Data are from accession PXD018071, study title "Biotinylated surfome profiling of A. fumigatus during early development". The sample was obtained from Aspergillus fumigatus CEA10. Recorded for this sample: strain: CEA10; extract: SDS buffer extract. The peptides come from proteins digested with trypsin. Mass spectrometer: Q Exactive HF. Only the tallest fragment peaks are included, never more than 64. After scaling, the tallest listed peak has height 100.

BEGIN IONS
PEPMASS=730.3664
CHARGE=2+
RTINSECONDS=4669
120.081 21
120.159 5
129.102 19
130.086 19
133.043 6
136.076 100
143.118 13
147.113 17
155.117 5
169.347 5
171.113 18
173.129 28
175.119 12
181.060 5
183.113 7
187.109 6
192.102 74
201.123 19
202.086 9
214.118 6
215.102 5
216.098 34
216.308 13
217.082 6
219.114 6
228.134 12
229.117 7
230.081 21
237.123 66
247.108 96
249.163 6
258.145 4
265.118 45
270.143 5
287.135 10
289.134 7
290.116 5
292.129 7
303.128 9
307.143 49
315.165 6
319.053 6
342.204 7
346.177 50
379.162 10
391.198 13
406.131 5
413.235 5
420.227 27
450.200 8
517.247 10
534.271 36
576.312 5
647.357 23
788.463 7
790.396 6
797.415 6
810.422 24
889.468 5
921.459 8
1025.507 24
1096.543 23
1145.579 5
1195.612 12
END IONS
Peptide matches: {"YTVASQYLNLC[+57.0215]K": "high"}
PTMs: carbamidomethylation on C11; Formula: C65H102N16O20S; Calculated monoisotopic mass: 1458.7177 Da; Explained intensity: 74%; Residues whose order the peaks leave open: Y1-T2, S5-Q6
Ions assigned: 129.102: y1-H2O; 130.086: y1-NH3; 133.043: immonium C(cam); 136.076: immonium Y; 143.118: internal-VA-CO; 147.113: y1; 171.113: internal-VA; 173.129: internal-TV-CO; 183.113: internal-TV-H2O; 201.123: internal-TV; 216.098: internal-SQ; 228.134: internal-LN; 237.123: a2; 247.108: b2-H2O; 258.145: internal-VAS; 265.118: b2; 287.135: internal-ASQ; 289.134: y2-H2O; 290.116: y2-NH3; 292.129: internal-QY; 307.143: y2; 346.177: b3-H2O; 379.162: internal-SQY; 391.198: internal-YLN; 420.227: y3; 450.200: internal-ASQY; 517.247: y4-NH3; 534.271: y4; 647.357: y5; 810.422: y6; 1025.507: y8; 1096.543: y9; 1195.612: y10